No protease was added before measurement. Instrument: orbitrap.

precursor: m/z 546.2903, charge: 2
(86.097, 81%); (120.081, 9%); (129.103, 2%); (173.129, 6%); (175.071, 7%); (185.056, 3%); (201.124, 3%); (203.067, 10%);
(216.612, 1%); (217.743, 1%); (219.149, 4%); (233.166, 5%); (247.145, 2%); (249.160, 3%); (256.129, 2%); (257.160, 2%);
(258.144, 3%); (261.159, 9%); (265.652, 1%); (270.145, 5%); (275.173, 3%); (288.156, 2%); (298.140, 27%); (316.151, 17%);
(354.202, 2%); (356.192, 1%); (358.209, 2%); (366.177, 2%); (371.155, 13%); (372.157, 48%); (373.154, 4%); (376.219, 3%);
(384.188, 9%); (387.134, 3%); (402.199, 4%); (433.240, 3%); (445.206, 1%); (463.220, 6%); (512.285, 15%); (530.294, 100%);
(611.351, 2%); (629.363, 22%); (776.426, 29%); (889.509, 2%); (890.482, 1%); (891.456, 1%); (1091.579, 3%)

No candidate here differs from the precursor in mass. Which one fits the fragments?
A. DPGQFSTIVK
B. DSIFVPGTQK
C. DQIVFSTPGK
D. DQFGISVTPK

Choice B (DSIFVPGTQK). Matching b and y ions: 0 for A, 11 for B, 0 for C and 0 for D.

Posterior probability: 99%
Matched peaks: 275.17: y2 +QK | 376.22: y3 +T | 433.24: y4 +G | 530.29: y5 +P | 265.65: y5^2+ | 629.36: y6 +V | 776.43: y7 +F | 889.51: y8 +I | 203.07: b2 +DS | 316.15: b3 +I | 463.22: b4 +F | 129.10: y1-H2O | 257.16: y2-H2O | 258.14: y2-NH3 | 358.21: y3-H2O | 512.29: y5-H2O | 611.35: y6-H2O | 185.06: b2-H2O | 298.14: b3-H2O | 445.21: b4-H2O | 175.07: a2 | 288.16: a3 | 1091.58: p | 173.13: internal SI-CO | 201.12: internal SI | 219.15: internal FV-CO | 233.17: internal IF-CO | 247.15: internal FV | 256.13: internal PGT | 261.16: internal IF | 384.19: internal PGTQ | 86.10: imm. L/I | 120.08: imm. F